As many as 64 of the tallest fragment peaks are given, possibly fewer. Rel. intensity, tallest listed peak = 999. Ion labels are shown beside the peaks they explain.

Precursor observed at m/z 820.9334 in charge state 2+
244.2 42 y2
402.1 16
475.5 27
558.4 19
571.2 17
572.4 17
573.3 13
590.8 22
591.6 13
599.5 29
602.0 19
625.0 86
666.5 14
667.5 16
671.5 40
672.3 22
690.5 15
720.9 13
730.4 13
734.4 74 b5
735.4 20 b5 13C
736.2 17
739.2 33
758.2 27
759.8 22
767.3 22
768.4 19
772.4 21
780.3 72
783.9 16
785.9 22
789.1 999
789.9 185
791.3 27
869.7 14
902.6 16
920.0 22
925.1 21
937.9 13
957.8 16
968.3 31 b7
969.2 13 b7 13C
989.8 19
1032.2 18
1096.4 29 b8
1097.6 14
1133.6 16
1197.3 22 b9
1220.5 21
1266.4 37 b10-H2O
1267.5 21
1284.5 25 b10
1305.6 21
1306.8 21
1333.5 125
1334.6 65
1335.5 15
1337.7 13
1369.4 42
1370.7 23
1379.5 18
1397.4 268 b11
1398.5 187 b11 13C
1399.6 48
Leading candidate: (cam)-RPM(ox)LYSFQTSLPK
Probability correct: 30%
Lower-ranked matches: something unlisted (70%)

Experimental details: The material is from Mus musculus. Ventricular lysates immunoprecipitated (anti-RyR2, IgG or beads only) on Protein G agarose, SDS-PAGE, lanes cut into 10 slices, in-gel digestion; nanoLC-MS/MS on LTQ Orbitrap Discovery; MaxQuant LFQ and Proteome Discoverer PSM counts. The sample: material: heart ventricle lysate. Proteolysis: trypsin. Which instrument and fragmentation? LTQ Orbitrap Discovery and CID. MS2 resolution: low (0.5 m/z tolerance).